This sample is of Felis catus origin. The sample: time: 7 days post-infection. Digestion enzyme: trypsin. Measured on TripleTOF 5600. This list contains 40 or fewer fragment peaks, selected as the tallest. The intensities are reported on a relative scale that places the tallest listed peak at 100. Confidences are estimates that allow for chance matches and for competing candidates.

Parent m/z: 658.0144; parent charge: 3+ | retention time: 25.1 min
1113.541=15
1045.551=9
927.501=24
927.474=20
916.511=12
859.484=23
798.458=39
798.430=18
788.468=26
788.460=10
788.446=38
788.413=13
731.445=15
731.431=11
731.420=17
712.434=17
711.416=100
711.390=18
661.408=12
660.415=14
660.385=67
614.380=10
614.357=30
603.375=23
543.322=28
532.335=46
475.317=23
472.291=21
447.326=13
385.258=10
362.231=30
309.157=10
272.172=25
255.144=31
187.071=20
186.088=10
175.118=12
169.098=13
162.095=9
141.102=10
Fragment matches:
int PA-CO: 141.102
int PA: 169.098
y1: 175.118
int GAG: 186.088
int GE: 187.071
y2-NH3: 255.144
y2: 272.172
b1: 362.231
y3: 385.258
a2: 447.326
y4: 472.291
b2: 475.317
b3: 532.335
y5: 543.322
b4: 603.375
y6: 614.357
y7: 711.416
b6: 731.431
b7: 788.460
y8: 798.458
b8: 859.484
b9: 916.511
y9: 927.501
b10: 1045.551
y11: 1113.541
Top candidate: [iTRAQ8plex]-GLGAGAGAGEESPAASLPR
Confidence: secure, 99%
Alternative assignments: nothing close
Mods: an iTRAQ 8-plex tag on the N-terminus
Mass error: -5.8 ppm
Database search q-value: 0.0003
Source protein: Cytochrome b5 heme-binding domain-containing protein (PGRMC2, A0ABI7XCH6)
Protein's organism: Felis catus
Neutral mass: 1971.021 Da
Order not fixed by the main ion series: G5-A6